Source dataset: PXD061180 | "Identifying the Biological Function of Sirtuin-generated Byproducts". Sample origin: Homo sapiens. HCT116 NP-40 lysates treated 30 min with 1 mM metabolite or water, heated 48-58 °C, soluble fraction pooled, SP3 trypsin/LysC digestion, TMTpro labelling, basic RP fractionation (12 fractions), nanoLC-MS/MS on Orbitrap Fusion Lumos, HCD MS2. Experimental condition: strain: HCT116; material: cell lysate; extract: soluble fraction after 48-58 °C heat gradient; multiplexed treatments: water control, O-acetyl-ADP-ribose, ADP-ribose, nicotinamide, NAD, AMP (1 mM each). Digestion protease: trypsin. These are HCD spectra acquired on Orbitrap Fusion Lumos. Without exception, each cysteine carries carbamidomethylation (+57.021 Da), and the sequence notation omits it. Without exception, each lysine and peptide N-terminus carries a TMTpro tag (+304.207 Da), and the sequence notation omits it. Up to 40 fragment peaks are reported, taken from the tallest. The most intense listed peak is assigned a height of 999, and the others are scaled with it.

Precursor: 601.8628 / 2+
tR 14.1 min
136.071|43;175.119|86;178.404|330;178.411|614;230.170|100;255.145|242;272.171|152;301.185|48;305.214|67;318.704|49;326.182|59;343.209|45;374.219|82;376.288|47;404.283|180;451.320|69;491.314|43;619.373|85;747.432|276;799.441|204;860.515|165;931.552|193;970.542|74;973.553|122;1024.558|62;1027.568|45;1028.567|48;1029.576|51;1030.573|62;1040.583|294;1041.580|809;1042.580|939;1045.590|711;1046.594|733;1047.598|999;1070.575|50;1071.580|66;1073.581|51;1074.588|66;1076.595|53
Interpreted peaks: 175.119 = y1 +R, 272.171 = y2 +P, 343.209 = y3 +A, 799.441 = y7, 404.283 = b1 +V, 491.314 = b2 +S, 619.373 = b3 +Q, 747.432 = b4 +Q, 860.515 = b5 +L, 931.552 = b6 +A, 255.145 = y2-NH3, 326.182 = y3-NH3, 376.288 = a1, 305.214 = cleaved tag
Match: VSQQLAPR
Certainty: 99%
Mods: only the fixed ones; Monoisotopic mass: 1201.7104 Da; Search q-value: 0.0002; Measured neutral mass: 1201.711 Da